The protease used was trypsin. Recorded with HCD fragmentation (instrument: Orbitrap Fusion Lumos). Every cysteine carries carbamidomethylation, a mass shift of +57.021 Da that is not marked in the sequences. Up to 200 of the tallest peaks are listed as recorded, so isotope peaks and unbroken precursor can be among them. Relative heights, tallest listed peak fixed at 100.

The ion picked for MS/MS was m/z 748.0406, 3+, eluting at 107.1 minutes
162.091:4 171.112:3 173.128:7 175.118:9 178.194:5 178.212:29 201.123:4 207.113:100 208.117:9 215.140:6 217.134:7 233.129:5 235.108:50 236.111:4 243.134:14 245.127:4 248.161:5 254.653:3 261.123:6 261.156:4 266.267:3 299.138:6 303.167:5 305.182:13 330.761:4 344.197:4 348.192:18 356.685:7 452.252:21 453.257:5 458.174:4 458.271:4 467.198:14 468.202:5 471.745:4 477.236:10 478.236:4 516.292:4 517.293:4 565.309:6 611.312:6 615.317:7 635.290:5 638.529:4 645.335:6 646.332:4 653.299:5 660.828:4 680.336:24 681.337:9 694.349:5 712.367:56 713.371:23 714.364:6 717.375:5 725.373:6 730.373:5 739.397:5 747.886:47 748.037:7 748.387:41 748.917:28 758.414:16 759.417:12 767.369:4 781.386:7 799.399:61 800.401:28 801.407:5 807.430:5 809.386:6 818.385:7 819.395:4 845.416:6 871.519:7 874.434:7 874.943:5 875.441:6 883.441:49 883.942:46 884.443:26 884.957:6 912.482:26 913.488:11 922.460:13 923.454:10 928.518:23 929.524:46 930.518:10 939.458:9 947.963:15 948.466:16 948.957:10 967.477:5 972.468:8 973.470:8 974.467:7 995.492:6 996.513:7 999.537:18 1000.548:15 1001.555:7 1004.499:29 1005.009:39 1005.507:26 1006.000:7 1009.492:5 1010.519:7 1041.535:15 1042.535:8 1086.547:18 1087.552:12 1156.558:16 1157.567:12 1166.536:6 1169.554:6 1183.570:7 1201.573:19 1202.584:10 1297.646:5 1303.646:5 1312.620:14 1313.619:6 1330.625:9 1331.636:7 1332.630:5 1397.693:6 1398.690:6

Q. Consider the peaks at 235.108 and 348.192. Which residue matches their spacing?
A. For a gap of 113.084, the match is leucine or isoleucine (L/I), with residue mass 113.084.

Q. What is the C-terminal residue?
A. Lysine (K).

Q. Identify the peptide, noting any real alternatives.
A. SFLEPRDPVDSSLSPYFGTK
How sure: firm, 99%

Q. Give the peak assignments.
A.
173.128,internal-SL-28
201.123,internal-SL
207.113,a2
208.117,a2 M+1
215.140,internal-LE-28
233.129,internal-PY-28
235.108,b2
236.111,b2 M+1
243.134,internal-LE
248.161,y2
261.123,internal-PY
305.182,y3
348.192,b3
356.685,y6^2
452.252,y4
453.257,y4 M+1
477.236,b4
478.236,b4 M+1
565.309,internal-PRDPV
615.317,y5
680.336,internal-PRDPVD
681.337,internal-PRDPVD M+1
694.349,y6-18
712.367,y6
713.371,y6 M+1
748.037,parent^3
781.386,y7-18
799.399,y7
800.401,y7 M+1
801.407,y7 M+2
845.416,b7
874.434,y16-18^2
874.943,y16-18^2 M+1
875.441,y16-18^2 M+2
883.441,y16^2
883.942,y16^2 M+1
884.443,y16^2 M+2
912.482,y8
913.488,y8 M+1
939.458,y17-17^2
947.963,y17^2
948.466,y17^2 M+1
995.492,y18-18^2
1004.499,y18^2
1005.009,y18^2 M+1
1005.507,y18^2 M+2
1006.000,y18^2 M+3
1041.535,b9
1042.535,b9 M+1
1086.547,y10
1087.552,y10 M+1
1156.558,b10
1157.567,b10 M+1
1183.570,y11-18
1201.573,y11
1202.584,y11 M+1
1312.620,b12-18
1313.619,b12-18 M+1
1330.625,b12
1331.636,b12 M+1
1332.630,b12 M+2
1397.693,y13
1398.690,y13 M+1

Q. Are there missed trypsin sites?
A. The count is 1, after R6.

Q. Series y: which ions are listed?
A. y2, y3, y4, y5, y6, y7, y8, y10, y11, y13, y16, y17 and y18.